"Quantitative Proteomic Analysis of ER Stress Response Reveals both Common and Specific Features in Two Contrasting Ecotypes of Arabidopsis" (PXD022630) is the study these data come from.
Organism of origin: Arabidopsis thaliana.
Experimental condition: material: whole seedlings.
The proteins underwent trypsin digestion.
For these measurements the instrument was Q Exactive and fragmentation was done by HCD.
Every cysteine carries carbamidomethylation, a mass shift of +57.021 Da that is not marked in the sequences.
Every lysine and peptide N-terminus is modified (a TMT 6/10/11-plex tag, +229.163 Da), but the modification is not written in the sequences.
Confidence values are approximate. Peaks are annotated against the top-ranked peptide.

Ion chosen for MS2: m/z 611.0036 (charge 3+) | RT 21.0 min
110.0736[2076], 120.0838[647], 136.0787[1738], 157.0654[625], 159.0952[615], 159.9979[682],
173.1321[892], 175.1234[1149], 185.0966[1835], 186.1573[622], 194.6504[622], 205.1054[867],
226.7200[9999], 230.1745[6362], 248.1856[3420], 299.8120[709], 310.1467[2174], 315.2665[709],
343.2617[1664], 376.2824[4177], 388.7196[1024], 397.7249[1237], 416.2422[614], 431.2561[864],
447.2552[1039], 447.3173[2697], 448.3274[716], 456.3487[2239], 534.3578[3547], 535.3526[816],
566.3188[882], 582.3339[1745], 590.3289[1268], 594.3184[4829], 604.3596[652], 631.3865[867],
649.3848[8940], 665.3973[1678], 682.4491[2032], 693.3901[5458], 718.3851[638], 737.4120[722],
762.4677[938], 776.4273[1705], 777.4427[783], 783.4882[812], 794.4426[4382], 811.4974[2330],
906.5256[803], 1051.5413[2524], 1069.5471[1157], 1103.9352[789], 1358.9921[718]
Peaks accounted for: y1 +K (376.2824), y2 +A (447.3173), y3 +S (534.3578), y4 +N[Deamidated] (649.3848), y5 +I (762.4677), y7 +GS (906.5256), b3 +GSG (431.2561), b4 +Y (594.3184), b5 +V (693.3901), b6 +T (794.4426), b9 +MGS (1069.5471), y4-H2O (631.3865), y6-H2O++ (416.2422), b6-H2O (776.4273), b9-H2O (1051.5413), a4 (566.3188), a5 (665.3973), imm(Y) (136.0787), whole tag (230.1745), y2 isotope (448.3274), y3 isotope (535.3526), b6-H2O isotope (777.4427)
Peptide: GSGYVTMGSIN[Deamidated]SAK - confident, 99%
Modified residues: deamidation on N11 | Formula: C73[13C]8H133N17[15N]2O26S | Precursor error: +15.9 ppm | Bonds covered: 10 of 13 | Order taken from the database: G1-G3, G8-S9